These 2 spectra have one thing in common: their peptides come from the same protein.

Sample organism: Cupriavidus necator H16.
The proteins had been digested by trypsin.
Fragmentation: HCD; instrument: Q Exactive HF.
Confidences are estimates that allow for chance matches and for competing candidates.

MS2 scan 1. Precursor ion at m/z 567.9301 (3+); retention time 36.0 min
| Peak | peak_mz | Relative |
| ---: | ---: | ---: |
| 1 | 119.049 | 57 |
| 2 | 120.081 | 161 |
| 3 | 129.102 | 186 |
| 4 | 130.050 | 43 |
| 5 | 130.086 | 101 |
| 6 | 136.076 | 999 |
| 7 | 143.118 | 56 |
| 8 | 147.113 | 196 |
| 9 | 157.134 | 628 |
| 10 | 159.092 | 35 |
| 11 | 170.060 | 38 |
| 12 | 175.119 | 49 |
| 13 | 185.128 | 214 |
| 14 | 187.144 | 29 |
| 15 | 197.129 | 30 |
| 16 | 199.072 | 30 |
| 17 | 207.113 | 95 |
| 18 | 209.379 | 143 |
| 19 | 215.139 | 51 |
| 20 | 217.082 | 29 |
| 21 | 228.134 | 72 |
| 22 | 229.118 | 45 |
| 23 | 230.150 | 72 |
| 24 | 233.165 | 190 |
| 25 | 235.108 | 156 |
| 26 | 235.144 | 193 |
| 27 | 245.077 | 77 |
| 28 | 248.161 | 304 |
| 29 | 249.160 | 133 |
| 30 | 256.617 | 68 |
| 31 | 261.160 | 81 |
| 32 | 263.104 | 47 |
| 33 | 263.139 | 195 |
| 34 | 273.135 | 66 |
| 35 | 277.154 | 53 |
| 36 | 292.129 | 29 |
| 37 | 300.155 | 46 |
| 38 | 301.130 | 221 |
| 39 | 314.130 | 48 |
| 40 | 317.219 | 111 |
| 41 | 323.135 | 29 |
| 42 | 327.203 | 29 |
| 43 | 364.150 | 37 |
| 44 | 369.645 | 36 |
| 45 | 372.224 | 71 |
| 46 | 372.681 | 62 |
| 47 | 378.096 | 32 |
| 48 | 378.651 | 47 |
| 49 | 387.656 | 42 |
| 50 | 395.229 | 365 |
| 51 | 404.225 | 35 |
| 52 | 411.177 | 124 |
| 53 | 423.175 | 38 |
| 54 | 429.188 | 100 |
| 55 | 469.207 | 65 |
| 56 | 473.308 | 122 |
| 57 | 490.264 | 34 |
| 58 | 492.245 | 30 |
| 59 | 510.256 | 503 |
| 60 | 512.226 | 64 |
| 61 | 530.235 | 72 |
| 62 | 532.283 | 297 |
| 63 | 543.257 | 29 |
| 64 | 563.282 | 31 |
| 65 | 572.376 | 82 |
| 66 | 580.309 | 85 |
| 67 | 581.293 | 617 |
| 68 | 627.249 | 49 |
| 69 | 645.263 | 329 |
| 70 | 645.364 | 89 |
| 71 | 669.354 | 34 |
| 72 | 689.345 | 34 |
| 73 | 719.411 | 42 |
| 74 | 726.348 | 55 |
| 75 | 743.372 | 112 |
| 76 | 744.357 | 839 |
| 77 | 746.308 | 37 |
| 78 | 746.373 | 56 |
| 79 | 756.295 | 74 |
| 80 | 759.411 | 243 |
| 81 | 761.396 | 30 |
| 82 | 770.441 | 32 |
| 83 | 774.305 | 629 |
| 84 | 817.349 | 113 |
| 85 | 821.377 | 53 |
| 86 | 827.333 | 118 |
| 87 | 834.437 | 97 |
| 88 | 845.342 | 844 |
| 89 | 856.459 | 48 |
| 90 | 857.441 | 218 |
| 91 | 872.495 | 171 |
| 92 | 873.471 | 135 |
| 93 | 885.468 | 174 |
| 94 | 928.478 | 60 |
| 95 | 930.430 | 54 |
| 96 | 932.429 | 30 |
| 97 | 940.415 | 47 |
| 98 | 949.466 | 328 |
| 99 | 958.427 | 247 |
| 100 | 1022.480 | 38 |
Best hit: HYQTDEALYAN(deam)FTK
Posterior probability: 99%
Marked peaks: immonium Y at 136.08 | b7 at 845.34 | y6 at 744.36 | b6 at 774.31 | internal AL-CO at 157.13 | y5 at 581.29 | y4 at 510.26 | y3 at 395.23 | b5 at 645.26 | y2 at 248.16 | b8 at 958.43 | b2 at 301.13 | y7 at 857.44 | internal AL at 185.13 | y1 at 147.11 | y1-H2O at 129.10 | immonium F at 120.08 | internal YA at 235.11 | internal LY-CO at 249.16 | b3-H2O at 411.18 | b7-H2O at 827.33 | a7 at 817.35 | y1-NH3 at 130.09 | b3 at 429.19 | internal YA-CO at 207.11 | internal DE at 245.08 | b6-H2O at 756.30 | b4 at 530.24 | y2-H2O at 230.15 | b4-H2O²⁺ at 256.62 | a2 at 273.14 | b4-H2O at 512.23 | y6²⁺ at 372.68 | y8 at 928.48 | y6-H2O at 726.35 | a8 at 930.43 | internal LY at 277.15 | b5-H2O at 627.25 | b5-H2O²⁺ at 314.13 | b6-H2O²⁺ at 378.65 | internal N(deam)F at 263.10 | b8-H2O at 940.42 | b6²⁺ at 387.66 | b7²⁺ at 423.18 | internal N(deam)FT at 364.15 | a6 at 746.31 | y5-H2O at 563.28 | internal TD-H2O at 199.07 | y4-H2O at 492.25 | b5²⁺ at 323.14 | internal YQ at 292.13 | internal TD at 217.08

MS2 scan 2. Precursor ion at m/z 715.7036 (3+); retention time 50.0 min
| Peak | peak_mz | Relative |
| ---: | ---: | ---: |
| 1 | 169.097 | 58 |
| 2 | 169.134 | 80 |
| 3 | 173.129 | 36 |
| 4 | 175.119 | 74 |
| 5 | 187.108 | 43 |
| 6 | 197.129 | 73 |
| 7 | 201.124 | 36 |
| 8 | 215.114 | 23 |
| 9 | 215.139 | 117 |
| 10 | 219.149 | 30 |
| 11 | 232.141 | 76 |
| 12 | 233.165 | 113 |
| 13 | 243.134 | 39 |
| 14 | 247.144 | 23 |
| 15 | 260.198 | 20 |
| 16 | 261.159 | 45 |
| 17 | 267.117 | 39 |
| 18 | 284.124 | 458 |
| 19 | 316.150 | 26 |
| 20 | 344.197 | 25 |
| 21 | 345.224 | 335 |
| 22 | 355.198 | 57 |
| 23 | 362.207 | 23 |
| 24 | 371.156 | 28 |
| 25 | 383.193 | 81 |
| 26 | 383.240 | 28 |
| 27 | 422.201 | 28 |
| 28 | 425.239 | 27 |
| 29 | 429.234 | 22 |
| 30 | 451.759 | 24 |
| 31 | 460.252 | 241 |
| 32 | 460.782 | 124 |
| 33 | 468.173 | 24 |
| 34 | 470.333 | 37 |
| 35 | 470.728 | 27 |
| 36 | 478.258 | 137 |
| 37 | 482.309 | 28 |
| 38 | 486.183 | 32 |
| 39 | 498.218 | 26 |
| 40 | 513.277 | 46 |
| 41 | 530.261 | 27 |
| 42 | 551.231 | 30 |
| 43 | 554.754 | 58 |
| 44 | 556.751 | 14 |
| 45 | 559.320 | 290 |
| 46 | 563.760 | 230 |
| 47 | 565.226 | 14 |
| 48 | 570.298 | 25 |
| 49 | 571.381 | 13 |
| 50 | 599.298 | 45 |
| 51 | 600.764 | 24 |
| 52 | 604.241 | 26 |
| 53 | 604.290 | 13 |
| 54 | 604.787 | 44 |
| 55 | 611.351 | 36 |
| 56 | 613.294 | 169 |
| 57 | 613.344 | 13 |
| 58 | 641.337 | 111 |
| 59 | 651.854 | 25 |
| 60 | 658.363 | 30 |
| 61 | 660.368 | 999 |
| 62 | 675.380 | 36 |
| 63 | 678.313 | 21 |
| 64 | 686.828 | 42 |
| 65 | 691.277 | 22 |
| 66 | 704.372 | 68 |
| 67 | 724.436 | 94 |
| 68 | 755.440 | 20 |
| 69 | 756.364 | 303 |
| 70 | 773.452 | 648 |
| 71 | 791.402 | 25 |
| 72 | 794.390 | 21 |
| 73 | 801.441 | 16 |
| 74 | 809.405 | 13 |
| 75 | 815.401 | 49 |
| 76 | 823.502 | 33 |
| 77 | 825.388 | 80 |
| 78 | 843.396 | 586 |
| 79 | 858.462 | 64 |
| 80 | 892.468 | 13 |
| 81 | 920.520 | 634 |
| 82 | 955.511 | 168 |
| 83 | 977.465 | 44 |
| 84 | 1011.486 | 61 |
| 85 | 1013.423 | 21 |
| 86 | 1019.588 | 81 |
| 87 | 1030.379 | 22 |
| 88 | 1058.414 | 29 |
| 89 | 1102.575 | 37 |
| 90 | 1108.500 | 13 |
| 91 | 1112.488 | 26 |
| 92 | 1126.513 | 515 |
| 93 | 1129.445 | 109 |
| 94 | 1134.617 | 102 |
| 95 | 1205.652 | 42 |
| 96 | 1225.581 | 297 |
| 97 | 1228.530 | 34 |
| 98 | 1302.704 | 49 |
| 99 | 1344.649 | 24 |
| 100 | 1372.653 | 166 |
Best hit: IRNEGAN(deam)SPADVFITVDIGR
Posterior probability: 99%
Marked peaks: y6 at 660.37 | y7 at 773.45 | y8 at 920.52 | b8 at 843.40 | b11 at 1126.51 | internal PAD at 284.12 | y3 at 345.22 | b7 at 756.36 | b12 at 1225.58 | y5 at 559.32 | y4 at 460.25 | b11²⁺ at 563.76 | b12²⁺ at 613.29 | b13 at 1372.65 | internal IT at 215.14 | internal FI-CO at 233.17 | b6 at 641.34 | y10 at 1134.62 | y9 at 1019.59 | internal PADV at 383.19 | b8-H2O at 825.39 | y2 at 232.14 | y1 at 175.12 | internal IT-H2O at 197.13 | b10 at 1011.49 | internal PA at 169.10 | b11-H2O²⁺ at 554.75 | a8 at 815.40 | y12 at 1302.70 | b4 at 513.28 | internal FI at 261.16 | b12-NH3²⁺ at 604.79 | b13²⁺ at 686.83 | y11 at 1205.65 | internal TV at 201.12 | internal TV-CO at 173.13 | internal VF-CO at 219.15 | b8²⁺ at 422.20 | internal AN(deam)SP at 371.16 | b9²⁺ at 470.73 | internal PADVF at 530.26 | internal TVD at 316.15 | b5 at 570.30 | y12²⁺ at 651.85 | internal FIT-H2O at 344.20 | a13 at 1344.65 | y8-H2O²⁺ at 451.76 | internal VF at 247.14 | internal FIT at 362.21 | y2-NH3 at 215.11 | internal ITVD at 429.23 | b13-NH3²⁺ at 678.31 | y7-H2O at 755.44 | b12-H2O²⁺ at 604.29 | b11-H2O at 1108.50 | a6 at 613.34

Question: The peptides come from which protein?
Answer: ABC-type transporter, periplasmic component: FeTfamily (H16_A0759, Q0KDL4).

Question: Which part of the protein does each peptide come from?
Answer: HYQTDEALYANFTK (38-51), IRNEGANSPADVFITVDIGR (71-90).

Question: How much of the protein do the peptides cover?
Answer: Covered: 34 of 345 residues = 10%.